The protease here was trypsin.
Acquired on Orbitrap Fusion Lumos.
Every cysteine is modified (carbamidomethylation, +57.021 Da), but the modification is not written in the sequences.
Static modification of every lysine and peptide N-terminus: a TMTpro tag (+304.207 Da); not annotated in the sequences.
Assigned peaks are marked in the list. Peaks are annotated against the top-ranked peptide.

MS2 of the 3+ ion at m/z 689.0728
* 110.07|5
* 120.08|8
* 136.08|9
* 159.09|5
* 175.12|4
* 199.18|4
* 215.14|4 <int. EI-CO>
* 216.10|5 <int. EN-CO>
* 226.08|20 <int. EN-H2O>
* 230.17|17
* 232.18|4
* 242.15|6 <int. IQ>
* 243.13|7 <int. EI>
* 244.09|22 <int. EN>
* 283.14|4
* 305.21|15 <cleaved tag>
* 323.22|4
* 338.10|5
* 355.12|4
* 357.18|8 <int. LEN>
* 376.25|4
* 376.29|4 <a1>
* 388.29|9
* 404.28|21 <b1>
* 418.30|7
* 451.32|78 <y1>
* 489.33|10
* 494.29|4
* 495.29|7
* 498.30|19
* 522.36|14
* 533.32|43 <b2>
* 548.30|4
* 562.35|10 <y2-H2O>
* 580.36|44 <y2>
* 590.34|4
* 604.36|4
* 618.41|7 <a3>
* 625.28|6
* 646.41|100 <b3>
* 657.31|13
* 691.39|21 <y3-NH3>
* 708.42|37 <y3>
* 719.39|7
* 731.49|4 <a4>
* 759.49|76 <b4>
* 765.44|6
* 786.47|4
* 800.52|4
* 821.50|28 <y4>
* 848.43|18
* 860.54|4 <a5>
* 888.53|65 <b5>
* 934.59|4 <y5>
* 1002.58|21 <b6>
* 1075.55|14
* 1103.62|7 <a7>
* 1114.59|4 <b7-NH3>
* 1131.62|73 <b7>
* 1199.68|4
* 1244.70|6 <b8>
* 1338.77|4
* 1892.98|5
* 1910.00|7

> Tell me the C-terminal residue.
It is lysine (K).

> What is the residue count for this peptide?
12 residues long.

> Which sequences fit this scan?
1) VEILENEIIQEK (near certain, 99%)
Probably co-isolated: EGLDEVAGIINEAK/3 at m/z 689.39, with y2 522.36, b3 604.36, b4 719.39, y4 765.44, b5 848.43, b8 1075.55